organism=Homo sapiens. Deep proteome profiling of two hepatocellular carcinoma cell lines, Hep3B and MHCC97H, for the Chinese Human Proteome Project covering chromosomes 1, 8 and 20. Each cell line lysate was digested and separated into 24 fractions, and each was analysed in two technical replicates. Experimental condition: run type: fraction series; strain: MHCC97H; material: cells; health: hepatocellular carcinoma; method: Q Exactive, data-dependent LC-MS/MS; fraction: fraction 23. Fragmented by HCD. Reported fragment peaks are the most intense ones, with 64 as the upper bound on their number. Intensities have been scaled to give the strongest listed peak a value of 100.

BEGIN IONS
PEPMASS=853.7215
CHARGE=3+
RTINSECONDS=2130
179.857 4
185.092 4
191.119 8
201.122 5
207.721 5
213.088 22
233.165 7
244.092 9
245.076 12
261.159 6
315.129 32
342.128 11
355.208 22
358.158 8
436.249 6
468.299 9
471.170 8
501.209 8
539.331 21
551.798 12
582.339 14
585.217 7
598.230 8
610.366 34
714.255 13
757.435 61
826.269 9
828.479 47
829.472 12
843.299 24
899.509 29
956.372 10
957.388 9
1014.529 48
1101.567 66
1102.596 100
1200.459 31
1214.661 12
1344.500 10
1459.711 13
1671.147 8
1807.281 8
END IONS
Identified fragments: y3 (355.21) | y4 (468.30) | y5 (539.33) | y6 (610.37) | y7 (757.44) | y8 (828.48) | y9 (899.51) | y10 (1014.53) | y11 (1101.57) | y12 (1214.66) | b12 (1344.50) | y2-NH3 (201.12) | internal-SP (185.09) | internal-PD (213.09) | internal-EN (244.09) | internal-DE (245.08) | internal-PDE (342.13) | internal-IED (358.16) | internal-PDEE (471.17) | internal-PDEEN (585.22) | internal-PDEENE (714.26)
Peptide matches:
- GSPDEENEEIEDLSDAAFAALHAK selected as M+1 (probable, 90%)
Modifications: none | Calculated monoisotopic mass: 2557.1456 Da | Share of listed intensity explained: 58% | Backbone bonds with an ion: 10 of 23 | Measured neutral mass: 2558.143 Da (M+1 peak) | Order taken from the database: G1-D12, H22-K24